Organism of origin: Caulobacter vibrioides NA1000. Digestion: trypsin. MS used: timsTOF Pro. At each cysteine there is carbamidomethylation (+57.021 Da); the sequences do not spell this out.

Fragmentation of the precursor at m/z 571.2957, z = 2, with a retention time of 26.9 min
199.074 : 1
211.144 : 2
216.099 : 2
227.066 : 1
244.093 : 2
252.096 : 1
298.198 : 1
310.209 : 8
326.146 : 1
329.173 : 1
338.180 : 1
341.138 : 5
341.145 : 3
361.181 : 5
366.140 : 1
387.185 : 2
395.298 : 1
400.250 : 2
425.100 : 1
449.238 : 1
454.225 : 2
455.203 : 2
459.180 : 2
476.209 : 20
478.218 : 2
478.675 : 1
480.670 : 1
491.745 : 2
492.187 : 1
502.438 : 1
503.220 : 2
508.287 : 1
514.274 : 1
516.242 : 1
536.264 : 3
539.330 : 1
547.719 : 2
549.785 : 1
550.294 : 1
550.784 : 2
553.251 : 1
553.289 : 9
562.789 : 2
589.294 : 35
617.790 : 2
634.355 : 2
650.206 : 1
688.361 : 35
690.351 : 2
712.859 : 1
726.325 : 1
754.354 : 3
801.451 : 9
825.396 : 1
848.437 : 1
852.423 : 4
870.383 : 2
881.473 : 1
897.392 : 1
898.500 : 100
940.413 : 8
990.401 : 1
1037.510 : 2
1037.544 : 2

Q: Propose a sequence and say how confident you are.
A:
1. NEPLVLN[Deamidated]GER (confidence 0.99)

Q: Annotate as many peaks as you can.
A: 361.181: y3+, 476.209: y4+, 589.294: y5+, 688.361: y6+, 801.451: y7+, 898.500: y8+, 514.274: y9++, 244.093: b2+, 341.145: b3+, 454.225: b4+, 553.289: b5+, 459.180: y4-NH3+, 881.473: y8-NH3+, 227.066: b2-NH3+, 536.264: b5-NH3+, 216.099: a2+, 562.789: parent-NH3++, 211.144: int PL

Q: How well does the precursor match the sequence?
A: Compared with the calculated m/z (571.2960), the error amounts to -0.6 ppm.

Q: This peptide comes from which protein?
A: Aminopeptidase N (pepN, P37893), residues 50 to 59.